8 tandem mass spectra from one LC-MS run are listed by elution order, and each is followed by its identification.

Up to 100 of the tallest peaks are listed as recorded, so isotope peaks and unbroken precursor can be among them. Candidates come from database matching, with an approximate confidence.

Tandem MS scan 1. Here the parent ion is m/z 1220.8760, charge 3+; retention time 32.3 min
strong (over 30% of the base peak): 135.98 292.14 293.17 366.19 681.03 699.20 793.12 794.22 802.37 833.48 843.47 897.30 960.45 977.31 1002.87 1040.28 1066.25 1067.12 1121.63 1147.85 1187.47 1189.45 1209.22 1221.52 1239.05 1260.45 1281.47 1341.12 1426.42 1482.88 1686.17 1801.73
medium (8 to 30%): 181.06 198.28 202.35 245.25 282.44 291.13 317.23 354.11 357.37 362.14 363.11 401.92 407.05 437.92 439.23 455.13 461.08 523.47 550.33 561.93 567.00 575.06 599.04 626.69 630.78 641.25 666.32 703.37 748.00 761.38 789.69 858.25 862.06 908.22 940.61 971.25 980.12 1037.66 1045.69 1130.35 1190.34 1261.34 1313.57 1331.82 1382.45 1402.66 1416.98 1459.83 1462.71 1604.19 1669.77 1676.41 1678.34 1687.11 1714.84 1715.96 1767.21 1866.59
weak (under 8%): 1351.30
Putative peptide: QYYENLSGGSSPNNPHNSPQSAAPSNSGDGSELAAR
Estimated probability: 90%
PTMs: none
Calculated mass: 3659.6109 Da
Explained intensity: 27%
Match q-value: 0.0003
Neutral mass: 3659.606 Da
Marked peaks: y3 at 317.23, y7 at 703.37, y13 at 1260.45, y13++ at 630.78, y14 at 1331.82, y14++ at 666.32, y15 at 1402.66, y18 at 1714.84, y19 at 1801.73, y24++ at 1189.45, y26++ at 1281.47, y29++ at 1382.45, y33++ at 1604.19, y35++ at 1767.21, b2 at 292.14, b3 at 455.13, b21++ at 1130.35, y14-H2O at 1313.57, y34-H2O++ at 1676.41, b26-H2O++ at 1341.12, y18++ or y9-NH3 at 858.25, Y immonium at 135.98, y13 13C at 1261.34, y18 13C at 1715.96

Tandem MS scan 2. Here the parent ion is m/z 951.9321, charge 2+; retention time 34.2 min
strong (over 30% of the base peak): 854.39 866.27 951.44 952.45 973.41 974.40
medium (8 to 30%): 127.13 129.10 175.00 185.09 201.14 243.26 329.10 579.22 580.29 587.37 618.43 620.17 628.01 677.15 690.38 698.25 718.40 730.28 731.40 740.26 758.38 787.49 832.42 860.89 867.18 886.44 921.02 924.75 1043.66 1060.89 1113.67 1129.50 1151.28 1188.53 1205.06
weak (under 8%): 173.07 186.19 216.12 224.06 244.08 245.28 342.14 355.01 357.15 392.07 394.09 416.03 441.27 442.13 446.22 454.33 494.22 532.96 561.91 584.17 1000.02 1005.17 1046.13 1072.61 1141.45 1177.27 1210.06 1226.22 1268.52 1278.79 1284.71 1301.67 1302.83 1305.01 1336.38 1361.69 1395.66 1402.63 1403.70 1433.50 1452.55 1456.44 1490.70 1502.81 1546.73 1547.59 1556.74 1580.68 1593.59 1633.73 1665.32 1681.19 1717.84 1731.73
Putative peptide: TAPSGSTGDGVPDAGTGNWR
Estimated probability: 99%
PTMs: none
Calculated mass: 1901.8504 Da
Explained intensity: 23%
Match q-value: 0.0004
Neutral mass: 1901.850 Da
Marked peaks: y1 at 175.00, y6 at 690.38, y9 at 973.41, y10 at 1072.61, y11 at 1129.50, y13 at 1301.67, y14 at 1402.63, y16 at 1546.73, y17 at 1633.73, y18++ at 866.27, b2 at 173.07, b4 at 357.15, b7-H2O at 584.17, a4 at 329.10, y9 13C at 974.40, y13 13C at 1302.83, y14 13C at 1403.70, y16 13C at 1547.59

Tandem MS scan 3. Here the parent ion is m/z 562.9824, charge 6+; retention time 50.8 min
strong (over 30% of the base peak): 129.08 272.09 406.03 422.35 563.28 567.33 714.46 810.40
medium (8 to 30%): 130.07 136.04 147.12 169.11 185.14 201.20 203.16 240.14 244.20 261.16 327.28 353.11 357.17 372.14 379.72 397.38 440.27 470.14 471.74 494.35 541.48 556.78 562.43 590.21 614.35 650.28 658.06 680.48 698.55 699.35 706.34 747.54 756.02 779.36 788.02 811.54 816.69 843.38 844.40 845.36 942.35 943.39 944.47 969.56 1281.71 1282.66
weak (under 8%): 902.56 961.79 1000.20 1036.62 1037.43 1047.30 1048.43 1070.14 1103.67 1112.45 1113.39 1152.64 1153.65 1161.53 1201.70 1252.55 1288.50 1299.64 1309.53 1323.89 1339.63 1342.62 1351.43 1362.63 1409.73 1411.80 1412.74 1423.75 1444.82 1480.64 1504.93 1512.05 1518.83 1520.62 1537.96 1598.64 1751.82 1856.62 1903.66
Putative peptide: KGYEEVHVPALKPKPFASDEQLVPVEKLPK
Estimated probability: 90%
PTMs: none
Calculated mass: 3371.8493 Da
Explained intensity: 39%
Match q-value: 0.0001
Neutral mass: 3371.851 Da
Marked peaks: y1 at 147.12, y2 at 244.20, y3 at 357.17, y5 at 614.35, y7 at 810.40, y7++ at 406.03, y15+++ at 567.33, b6 at 706.34, b7 at 843.38, b7++ at 422.35, b8 at 942.35, b8++ at 471.74, b19++ at 1047.30, b20++ at 1112.45, y1-H2O at 129.08, b2-NH3 at 169.11, b5-NH3 at 590.21, Y immonium at 136.04, y7 13C at 811.54, b8 13C at 943.39

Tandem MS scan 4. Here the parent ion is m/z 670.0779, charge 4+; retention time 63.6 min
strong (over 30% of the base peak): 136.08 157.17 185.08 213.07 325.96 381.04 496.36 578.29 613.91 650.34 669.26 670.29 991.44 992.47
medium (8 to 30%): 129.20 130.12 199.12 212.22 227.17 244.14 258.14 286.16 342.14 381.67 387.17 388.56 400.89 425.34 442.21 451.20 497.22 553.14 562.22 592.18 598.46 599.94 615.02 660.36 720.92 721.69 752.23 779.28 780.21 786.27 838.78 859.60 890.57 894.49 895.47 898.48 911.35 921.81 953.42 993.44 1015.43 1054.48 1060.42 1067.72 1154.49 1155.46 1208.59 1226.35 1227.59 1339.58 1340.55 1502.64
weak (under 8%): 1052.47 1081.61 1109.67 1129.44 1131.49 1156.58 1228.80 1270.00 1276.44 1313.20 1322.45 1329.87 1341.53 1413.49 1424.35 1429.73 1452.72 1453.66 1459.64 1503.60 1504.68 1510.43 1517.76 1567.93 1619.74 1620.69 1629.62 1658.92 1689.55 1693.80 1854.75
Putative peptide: ALPDDTPIHYTDALYPDEPQLHR
Estimated probability: 99%
PTMs: none
Calculated mass: 2676.2820 Da
Explained intensity: 43%
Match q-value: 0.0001
Neutral mass: 2676.282 Da
Marked peaks: y3 at 425.34, y3++ at 213.07, y4 at 553.14, y5 at 650.34, y5++ at 325.96, y6 at 779.28, y7 at 894.49, y8 at 991.44, y8++ at 496.36, y9 at 1154.49, y14++ at 859.60, y15 at 1854.75, b2 at 185.08, b4++ at 199.12, b10++ at 562.22, b12 at 1339.58, a2 or y1-H2O at 157.17, Y immonium at 136.08, y6 13C at 780.21, y7 13C at 895.47, y8 13C at 992.47, b12 13C at 1340.55

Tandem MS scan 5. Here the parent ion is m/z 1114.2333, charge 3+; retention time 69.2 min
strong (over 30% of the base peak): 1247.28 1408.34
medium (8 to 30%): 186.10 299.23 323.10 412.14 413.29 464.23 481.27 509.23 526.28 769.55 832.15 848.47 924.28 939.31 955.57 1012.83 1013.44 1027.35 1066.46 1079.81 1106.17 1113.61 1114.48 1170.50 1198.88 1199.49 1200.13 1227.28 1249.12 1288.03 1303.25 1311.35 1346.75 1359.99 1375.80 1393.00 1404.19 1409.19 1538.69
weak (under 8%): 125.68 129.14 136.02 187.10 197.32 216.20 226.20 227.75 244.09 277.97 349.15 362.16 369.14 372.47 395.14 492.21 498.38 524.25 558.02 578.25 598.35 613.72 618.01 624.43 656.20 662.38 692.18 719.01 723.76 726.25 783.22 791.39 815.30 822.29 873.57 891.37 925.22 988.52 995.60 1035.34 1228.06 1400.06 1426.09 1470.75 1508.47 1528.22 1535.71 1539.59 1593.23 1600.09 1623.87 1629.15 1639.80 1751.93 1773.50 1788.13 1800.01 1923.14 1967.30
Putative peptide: LGQINPPQPPSSSAWNKPLTGFVSSGTQETSK
Estimated probability: 99%
PTMs: none
Calculated mass: 3339.6735 Da
Explained intensity: 42%
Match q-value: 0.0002
Neutral mass: 3339.678 Da
Marked peaks: y4 at 464.23, y9 at 924.28, y11 at 1170.50, y15 at 1538.69, y23++ at 1198.88, y24++ at 1247.28, y24+++ at 832.15, y25++ at 1311.35, y26++ at 1359.99, y27++ at 1408.34, y27+++ at 939.31, b3 at 299.23, b4 at 412.14, b5 at 526.28, b8 at 848.47, y1-H2O at 129.14, y2-H2O at 216.20, b4-NH3 at 395.14, b5-NH3 at 509.23, b12-NH3 at 1199.49, a14 at 1346.75, y9 13C at 925.22, y15 13C at 1539.59

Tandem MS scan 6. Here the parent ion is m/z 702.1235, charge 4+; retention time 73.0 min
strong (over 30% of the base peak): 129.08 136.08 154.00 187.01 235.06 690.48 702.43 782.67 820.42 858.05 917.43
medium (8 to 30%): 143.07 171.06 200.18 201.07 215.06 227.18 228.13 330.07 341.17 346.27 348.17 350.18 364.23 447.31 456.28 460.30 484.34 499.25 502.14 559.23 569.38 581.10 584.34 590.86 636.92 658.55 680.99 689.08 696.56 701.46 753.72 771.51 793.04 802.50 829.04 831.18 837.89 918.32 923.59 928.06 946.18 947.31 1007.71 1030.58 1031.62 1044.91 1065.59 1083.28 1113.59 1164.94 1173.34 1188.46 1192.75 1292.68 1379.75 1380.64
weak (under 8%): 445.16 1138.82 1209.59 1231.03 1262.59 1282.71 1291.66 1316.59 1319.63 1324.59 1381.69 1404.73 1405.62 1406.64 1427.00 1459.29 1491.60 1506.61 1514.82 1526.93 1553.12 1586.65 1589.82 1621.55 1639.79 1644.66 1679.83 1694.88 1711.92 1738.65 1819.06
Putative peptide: SM(+15.99)LLSAVGGREVPIPDHIDIYHLTR
Estimated probability: 99%
PTMs: oxidation on M2
Calculated mass: 2804.4643 Da
Explained intensity: 40%
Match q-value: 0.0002
Neutral mass: 2804.465 Da
Marked peaks: y6 at 802.50, y7 at 917.43, y8 at 1030.58, y9++ at 584.34, y10 at 1282.71, y11 at 1379.75, y11++ at 690.48, y13 at 1589.82, y18++ at 1044.91, y20+++ at 753.72, y21++ at 1173.34, y21+++ at 782.67, y23+++ at 858.05, b2 at 235.06, b3 at 348.17, b11++ at 559.23, b22++ at 1209.59, b24++ at 1316.59, b3-H2O at 330.07, b16++ or y22+++ at 820.42, Y immonium at 136.08, y7 13C at 918.32, y8 13C at 1031.62

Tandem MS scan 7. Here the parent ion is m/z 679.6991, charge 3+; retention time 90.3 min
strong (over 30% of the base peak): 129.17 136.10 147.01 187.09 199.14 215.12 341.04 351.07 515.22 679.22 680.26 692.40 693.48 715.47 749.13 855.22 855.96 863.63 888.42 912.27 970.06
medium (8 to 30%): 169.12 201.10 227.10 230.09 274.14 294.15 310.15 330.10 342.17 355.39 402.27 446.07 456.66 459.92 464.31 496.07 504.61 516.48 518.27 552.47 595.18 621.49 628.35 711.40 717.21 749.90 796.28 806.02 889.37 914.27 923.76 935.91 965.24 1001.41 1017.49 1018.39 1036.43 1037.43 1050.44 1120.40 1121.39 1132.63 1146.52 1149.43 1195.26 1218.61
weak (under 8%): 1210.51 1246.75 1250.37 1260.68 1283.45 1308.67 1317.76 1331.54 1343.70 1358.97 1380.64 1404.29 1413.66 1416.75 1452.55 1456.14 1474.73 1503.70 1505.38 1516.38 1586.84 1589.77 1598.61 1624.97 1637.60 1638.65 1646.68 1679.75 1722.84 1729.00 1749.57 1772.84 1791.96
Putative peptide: VDNPDPERLIPVPMIGFK
Estimated probability: 99%
PTMs: none
Calculated mass: 2036.0765 Da
Explained intensity: 41%
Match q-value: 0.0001
Neutral mass: 2036.075 Da
Marked peaks: y1 at 147.01, y2 at 294.15, y3 at 351.07, y4 at 464.31, y5 at 595.18, y6 at 692.40, y8 at 888.42, y9 at 1001.41, y13++ at 749.13, y15++ at 855.22, y16++ at 912.27, b2 at 215.12, b9 at 1036.43, b10 at 1149.43, b11 at 1246.75, y1-H2O at 129.17, y4-H2O at 446.07, b16-H2O++ at 863.63, a2 at 187.09, y6 13C at 693.48, y8 13C at 889.37

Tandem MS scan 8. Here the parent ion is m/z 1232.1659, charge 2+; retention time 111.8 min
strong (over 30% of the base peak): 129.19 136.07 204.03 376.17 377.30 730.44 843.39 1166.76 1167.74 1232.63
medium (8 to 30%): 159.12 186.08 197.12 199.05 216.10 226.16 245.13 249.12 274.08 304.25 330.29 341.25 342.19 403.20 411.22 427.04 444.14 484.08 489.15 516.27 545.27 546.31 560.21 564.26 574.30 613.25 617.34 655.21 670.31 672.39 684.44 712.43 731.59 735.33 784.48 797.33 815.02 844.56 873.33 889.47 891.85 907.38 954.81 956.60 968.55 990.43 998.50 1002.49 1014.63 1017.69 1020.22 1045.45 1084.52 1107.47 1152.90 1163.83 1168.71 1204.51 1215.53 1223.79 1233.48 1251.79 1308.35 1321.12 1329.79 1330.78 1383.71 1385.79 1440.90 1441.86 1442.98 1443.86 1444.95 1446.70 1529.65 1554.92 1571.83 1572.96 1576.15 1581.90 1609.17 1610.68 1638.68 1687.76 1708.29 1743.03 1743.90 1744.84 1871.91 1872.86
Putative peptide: YLESVEGNQNYPLLLLTLVER
Estimated probability: 99%
PTMs: none
Calculated mass: 2462.3057 Da
Explained intensity: 27%
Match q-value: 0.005
Neutral mass: 2462.317 Da
Marked peaks: y2 at 304.25, y3 at 403.20, y4 at 516.27, y5 at 617.34, y6 at 730.44, y8 at 956.60, y10 at 1166.76, y11 at 1329.79, y12 at 1443.86, y13 at 1571.83, y15 at 1743.03, y16 at 1871.91, y6-H2O at 712.43, y13-NH3 at 1554.92, b5-H2O at 574.30, b9-H2O at 1002.49, a2 at 249.12, a5 at 564.26, y7 or y14++ at 843.39, y6 13C at 731.59, y10 13C at 1167.74, y11 13C at 1330.78, y15 13C at 1743.90, y16 13C at 1872.86

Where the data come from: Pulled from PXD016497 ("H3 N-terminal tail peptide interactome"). organism=Xenopus laevis. Sample conditions: material: egg extract; extract: biotinylated H3.3 N-terminal tail peptide pull-down, streptavidin beads. The enzyme used for digestion was trypsin. Recorded with HCD fragmentation (instrument: Orbitrap Fusion). Fragment tolerance: 0.5 m/z.